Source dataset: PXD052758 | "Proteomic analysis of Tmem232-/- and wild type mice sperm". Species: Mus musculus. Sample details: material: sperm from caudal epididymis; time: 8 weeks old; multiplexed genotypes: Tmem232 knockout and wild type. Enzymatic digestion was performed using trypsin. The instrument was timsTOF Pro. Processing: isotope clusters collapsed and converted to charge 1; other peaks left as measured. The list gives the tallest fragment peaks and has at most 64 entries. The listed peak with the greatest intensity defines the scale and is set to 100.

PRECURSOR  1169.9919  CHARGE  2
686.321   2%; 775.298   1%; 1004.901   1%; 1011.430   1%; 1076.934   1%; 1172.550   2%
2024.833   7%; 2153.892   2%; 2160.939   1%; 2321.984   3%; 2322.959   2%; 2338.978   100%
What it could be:
1) VSEPIC(cam)GSNQVTYEGEC(cam)HLC(cam), 0.60
Explained peaks: {"2338.978": "p", "686.321": "b6", "1076.934": "y18++", "2160.939": "b19", "775.298": "y6"}